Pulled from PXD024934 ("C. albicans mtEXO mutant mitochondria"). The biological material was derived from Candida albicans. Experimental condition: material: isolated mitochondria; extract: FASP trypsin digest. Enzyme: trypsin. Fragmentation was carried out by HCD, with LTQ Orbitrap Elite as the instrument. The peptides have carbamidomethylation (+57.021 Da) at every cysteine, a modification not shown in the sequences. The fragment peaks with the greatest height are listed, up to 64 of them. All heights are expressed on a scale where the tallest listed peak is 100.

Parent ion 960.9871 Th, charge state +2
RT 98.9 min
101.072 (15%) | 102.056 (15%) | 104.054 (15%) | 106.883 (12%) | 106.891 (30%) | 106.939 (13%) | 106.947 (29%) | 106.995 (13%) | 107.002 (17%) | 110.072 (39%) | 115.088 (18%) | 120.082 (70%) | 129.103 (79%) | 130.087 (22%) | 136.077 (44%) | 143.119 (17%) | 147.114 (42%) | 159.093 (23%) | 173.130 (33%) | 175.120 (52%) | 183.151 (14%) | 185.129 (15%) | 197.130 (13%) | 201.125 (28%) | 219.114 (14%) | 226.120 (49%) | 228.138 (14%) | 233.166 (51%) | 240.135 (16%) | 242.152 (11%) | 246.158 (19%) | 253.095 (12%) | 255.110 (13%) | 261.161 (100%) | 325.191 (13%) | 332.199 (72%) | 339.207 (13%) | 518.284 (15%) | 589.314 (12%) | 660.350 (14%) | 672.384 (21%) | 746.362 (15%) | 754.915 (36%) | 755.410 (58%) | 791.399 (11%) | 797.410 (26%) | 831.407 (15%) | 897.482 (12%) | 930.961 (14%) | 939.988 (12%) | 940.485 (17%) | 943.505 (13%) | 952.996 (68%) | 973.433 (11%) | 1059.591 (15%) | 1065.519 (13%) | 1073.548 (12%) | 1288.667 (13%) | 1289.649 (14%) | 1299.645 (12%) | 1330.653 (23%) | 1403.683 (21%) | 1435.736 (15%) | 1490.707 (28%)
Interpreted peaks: y1 +K 147.114, y5 589.314, y6 +A 660.350, y7 +H 797.410, y9 +LY 1073.548, y11 +NT 1288.667, y13 +SD 1490.707, b2 +IF 261.161, b3 +A 332.199, y1-H2O 129.103, y1-NH3 130.087, b9-H2O 943.505, a2 233.166, Imm-H 110.072, Imm-F 120.082, Imm-Y 136.077, Imm-W 159.093
Sequence: IFAVSDNTLYHAAAWNK, 98%
PTMs: none | Molecular formula: C89H129N23O25 | Monoisotopic mass: 1919.9530 Da | Precursor error: +3.5 ppm | Explained intensity: 41% | Cleavages seen: 9 of 16 | Protein: Eukaryotic translation initiation factor 3 subunit A (RPG1A, Q59PL9) | Position in protein: 323-339 | Protein's organism: Candida albicans